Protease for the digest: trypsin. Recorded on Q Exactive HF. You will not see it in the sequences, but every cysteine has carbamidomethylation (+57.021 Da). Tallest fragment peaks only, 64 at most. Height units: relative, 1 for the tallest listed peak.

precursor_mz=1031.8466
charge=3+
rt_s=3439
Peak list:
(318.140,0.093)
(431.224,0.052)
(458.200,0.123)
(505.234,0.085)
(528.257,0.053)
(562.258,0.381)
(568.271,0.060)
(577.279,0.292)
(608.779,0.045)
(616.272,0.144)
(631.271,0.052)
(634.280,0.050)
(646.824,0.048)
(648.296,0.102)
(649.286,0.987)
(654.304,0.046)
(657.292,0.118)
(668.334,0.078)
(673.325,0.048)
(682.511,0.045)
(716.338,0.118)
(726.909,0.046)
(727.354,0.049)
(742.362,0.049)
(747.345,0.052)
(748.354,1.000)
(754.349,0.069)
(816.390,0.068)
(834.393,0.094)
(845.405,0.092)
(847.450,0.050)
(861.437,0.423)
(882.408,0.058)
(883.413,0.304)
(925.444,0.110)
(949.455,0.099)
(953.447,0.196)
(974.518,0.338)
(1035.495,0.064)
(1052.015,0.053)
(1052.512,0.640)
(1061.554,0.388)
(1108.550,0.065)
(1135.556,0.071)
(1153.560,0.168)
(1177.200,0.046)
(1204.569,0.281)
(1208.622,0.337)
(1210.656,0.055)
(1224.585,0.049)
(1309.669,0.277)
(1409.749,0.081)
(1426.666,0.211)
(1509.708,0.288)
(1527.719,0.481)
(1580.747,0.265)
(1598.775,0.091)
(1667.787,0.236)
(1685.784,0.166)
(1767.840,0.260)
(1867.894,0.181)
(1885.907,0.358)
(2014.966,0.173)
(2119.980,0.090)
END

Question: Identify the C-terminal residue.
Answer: R, that is, arginine.

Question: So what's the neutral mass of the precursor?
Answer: Neutral mass = 3 × (m/z − 1.00728) = 3092.518 Da.

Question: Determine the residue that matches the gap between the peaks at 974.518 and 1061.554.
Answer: Gap of 87.036 observed, consistent with residue mass 87.032 for serine (S).

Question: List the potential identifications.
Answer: (pyro)-QALYGHTQAVTCLTASVTFSLLVSGSQDR
Assignment confidence: almost certain

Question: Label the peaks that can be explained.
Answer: {"431.22": "y8++", "505.23": "y4", "562.26": "y5", "568.27": "b11-H2O++", "577.28": "b11++", "631.27": "y6-H2O", "646.82": "y12-NH3++", "648.30": "b12-H2O++", "649.29": "y6", "657.29": "b12++", "748.35": "y7", "754.35": "b7", "834.39": "b16-H2O++", "861.44": "y8", "882.41": "b8", "925.44": "a9", "953.45": "b9", "974.52": "y9", "1035.50": "b10-NH3", "1052.51": "b10", "1061.55": "y10", "1108.55": "b21-NH3++", "1135.56": "b11-H2O", "1153.56": "b11", "1208.62": "y11", "1309.67": "y12", "1426.67": "b13", "1509.71": "b14-H2O", "1527.72": "b14", "1580.75": "b15-H2O", "1598.78": "b15", "1667.79": "b16-H2O", "1685.78": "b16", "1767.84": "b17-NH3", "1867.89": "b18-H2O", "1885.91": "b18", "2014.97": "b19-H2O", "2119.98": "b20"}